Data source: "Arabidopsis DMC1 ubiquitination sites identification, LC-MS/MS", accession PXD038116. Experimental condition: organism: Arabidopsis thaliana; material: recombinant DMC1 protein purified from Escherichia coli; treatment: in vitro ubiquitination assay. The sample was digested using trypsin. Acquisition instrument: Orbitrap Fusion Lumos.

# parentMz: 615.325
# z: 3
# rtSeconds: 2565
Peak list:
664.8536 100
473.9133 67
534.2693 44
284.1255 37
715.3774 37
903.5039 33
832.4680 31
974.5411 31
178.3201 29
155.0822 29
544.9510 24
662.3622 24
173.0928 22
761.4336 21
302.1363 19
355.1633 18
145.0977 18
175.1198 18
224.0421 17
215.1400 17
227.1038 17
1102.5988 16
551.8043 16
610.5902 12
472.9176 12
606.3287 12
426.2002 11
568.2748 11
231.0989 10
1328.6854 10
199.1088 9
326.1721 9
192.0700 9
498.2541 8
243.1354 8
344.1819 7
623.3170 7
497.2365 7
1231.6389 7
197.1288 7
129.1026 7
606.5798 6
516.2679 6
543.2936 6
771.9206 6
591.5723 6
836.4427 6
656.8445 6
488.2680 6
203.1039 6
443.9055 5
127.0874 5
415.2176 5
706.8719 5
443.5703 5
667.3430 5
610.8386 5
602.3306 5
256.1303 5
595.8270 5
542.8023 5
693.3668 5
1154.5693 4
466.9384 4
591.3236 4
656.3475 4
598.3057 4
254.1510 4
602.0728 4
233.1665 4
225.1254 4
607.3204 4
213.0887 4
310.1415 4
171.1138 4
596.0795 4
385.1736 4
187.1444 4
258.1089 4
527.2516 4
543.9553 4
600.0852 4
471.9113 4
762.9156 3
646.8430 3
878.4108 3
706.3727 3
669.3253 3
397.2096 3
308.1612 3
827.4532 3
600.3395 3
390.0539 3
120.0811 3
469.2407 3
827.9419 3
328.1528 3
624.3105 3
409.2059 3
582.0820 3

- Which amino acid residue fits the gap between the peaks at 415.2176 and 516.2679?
  Delta = 101.0503; match: threonine (T) (residue mass 101.0477).

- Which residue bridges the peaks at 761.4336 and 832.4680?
  A gap of 71.0344 fits alanine (A), residue mass 71.0371.

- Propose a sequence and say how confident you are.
  ATELTPEQAAAVKPFDR
Chance of being right: 99%
Close rivals: none in contention

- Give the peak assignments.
  Imm-F = 120.0811; a2 = 145.0977; b2-H2O = 155.0822; internal-AV = 171.1138; b2 = 173.0928; y1 = 175.1198; internal-LT-CO = 187.1444; internal-LT-H2O = 197.1288; internal-TP = 199.1088; internal-TE-CO = 203.1039; internal-TE-H2O = 213.0887; internal-LT = 215.1400; internal-EL-H2O = 225.1254; internal-PE = 227.1038; internal-TE = 231.0989; internal-EL = 243.1354; internal-EQ = 258.1089; b3-H2O = 284.1255; b3 = 302.1363; internal-TPE-H2O = 310.1415; internal-TEL-H2O = 326.1721; internal-TPE = 328.1528; internal-TEL = 344.1819; internal-PEQ = 355.1633; b4-H2O = 397.2096; b4 = 415.2176; internal-PEQA = 426.2002; internal-PEQAA = 497.2365; b5-H2O = 498.2541; b5 = 516.2679; y4 = 534.2693; y10-H2O 2+ = 542.8023; y10-NH3 2+ = 543.2936; y10 2+ = 551.8043; internal-PEQAAA = 568.2748; y11-H2O 2+ = 607.3204; b13-H2O 2+ = 646.8430; y12-NH3 2+ = 656.3475; y12-NH3 2+ isotope = 656.8445; y5 = 662.3622; y12 2+ = 664.8536; y13-H2O 2+ = 706.3727; y13-NH3 2+ = 706.8719; y13 2+ = 715.3774; y6 = 761.4336; y14-H2O 2+ = 762.9156; y14 2+ = 771.9206; y7 = 832.4680; y15 2+ = 836.4427; y8 = 903.5039; y9 = 974.5411; y10 = 1102.5988; y11 = 1231.6389; y12 = 1328.6854

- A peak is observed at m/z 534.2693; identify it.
  The signal at m/z 534.2693 corresponds to y4, namely the last 4 residues (PFDR), charge 1+.